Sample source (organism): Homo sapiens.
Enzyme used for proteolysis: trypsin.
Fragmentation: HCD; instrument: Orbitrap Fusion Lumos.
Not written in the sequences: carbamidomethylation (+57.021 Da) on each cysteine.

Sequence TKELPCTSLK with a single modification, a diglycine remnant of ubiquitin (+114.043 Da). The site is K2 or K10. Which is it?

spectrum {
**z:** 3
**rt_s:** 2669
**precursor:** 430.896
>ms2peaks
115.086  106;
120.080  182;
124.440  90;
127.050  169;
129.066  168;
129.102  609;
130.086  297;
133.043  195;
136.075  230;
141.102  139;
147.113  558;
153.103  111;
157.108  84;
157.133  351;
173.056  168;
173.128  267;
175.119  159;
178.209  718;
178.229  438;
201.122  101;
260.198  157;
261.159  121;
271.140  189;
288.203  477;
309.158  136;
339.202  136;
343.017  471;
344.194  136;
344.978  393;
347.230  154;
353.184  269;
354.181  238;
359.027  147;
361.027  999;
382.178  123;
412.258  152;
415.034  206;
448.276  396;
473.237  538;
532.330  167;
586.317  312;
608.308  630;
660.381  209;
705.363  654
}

The modification resides on K2; written in full, TK(+114.04)ELPCTSLK. Judged by y1 at 147.113, y5 at 608.308 and y6 at 705.363, the fit is to K2 and not to K10.

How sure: very high, 99%
Assigned peaks: 705.363 (y6), 608.308 (y5), 129.102 (y1-H2O), 147.113 (y1), 473.237 (b3), 448.276 (y4), 586.317 (b4), 130.086 (y1-NH3), 353.184 (y6^2), 133.043 (immonium C(cam)), 260.198 (y2), 347.230 (y3), 344.194 (b2)